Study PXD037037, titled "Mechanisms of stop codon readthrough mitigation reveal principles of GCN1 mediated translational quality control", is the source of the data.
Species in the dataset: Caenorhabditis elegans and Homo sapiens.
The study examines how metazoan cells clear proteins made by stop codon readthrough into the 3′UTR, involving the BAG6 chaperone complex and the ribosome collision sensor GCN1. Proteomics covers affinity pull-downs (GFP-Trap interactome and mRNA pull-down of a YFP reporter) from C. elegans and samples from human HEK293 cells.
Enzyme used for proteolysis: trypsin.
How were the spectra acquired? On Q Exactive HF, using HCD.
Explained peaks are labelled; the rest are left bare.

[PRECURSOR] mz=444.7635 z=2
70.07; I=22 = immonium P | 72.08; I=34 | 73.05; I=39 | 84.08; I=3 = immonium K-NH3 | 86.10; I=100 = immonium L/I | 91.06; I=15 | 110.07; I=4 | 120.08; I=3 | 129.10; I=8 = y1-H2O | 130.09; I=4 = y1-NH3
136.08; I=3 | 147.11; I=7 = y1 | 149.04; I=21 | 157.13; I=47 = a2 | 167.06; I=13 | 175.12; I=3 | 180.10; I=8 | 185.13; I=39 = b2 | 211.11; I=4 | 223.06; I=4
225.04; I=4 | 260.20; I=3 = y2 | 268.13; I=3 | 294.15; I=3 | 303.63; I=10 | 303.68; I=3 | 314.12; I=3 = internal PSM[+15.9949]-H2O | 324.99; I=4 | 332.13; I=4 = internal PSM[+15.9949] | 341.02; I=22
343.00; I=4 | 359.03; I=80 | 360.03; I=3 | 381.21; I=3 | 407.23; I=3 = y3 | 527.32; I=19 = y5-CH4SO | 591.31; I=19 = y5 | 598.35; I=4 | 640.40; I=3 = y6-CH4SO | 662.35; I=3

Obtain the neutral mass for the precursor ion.
Computed: 887.512 Da. Method: (m/z − 1.00728) × 2.

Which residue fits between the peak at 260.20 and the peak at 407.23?
Between the peaks lies a gap of 147.03, matching methionine (M) with oxidation, for which the residue mass is 147.04.

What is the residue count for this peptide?
Length: 8 residues.

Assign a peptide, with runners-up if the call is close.
  ALLPSM[+15.9949]IK (confidence 98%)

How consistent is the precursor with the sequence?
The calculated value is m/z 444.7648, and the resulting error is -2.9 ppm.